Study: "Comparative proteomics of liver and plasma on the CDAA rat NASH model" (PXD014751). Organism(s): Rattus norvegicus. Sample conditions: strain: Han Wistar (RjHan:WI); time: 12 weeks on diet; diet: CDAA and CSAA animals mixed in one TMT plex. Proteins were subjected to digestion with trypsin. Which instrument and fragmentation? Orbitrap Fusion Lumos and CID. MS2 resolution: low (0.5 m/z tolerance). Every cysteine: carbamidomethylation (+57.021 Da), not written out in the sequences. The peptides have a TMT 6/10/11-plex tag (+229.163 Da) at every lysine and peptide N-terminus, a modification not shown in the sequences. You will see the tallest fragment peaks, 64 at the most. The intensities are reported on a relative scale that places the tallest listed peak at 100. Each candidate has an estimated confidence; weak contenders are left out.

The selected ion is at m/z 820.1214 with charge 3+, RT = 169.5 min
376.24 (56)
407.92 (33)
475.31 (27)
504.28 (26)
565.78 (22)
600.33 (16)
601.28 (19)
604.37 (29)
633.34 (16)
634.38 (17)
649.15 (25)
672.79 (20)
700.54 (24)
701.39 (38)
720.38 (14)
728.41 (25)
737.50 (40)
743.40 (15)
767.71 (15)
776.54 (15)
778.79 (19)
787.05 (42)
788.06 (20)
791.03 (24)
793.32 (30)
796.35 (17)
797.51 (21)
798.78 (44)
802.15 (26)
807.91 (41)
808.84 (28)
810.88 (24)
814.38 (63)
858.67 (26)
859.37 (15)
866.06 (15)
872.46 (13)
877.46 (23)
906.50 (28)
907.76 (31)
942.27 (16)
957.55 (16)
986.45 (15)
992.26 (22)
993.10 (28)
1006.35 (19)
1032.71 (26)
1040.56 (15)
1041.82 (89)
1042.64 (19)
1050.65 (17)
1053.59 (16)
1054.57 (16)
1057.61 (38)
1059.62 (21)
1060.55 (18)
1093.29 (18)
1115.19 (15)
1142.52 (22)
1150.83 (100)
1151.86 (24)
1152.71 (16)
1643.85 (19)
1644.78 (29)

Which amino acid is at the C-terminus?
Arginine, i.e. R.

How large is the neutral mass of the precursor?
Mass (neutral) 2457.342 Da, computed as (m/z − 1.00728) × 3.

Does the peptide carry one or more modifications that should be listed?
No, nothing to report.

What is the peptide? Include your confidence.
EQIQSLEAEKEAVAEAVR
How sure: 0.99

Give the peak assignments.
y9^2 = 601.28, y11^2 = 701.39, y13 = 1643.85, y14^2 = 866.06, y16^2 = 986.45, y17^2 = 1050.65, b3 = 600.33, b4 = 728.41, b10^2 = 807.91, b11^2 = 872.46, b12^2 = 907.76, b13^2 = 957.55, b14^2 = 993.10, b16^2 = 1093.29, b17^2 = 1142.52, y17-H2O^2 = 1041.82, b5-H2O = 797.51, b7-NH3 = 1040.56, b7 or b15^2 = 1057.61, prec-H2O^3 = 814.38

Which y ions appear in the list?
y9, y11, y13, y14, y16 and y17.

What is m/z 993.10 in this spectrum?
Identity of m/z 993.10: b14^2 - the first 14 residues (EQIQSLEAEKEAVA), charge 2+.

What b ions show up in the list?
b3, b4, b10, b11, b12, b13, b14, b16 and b17.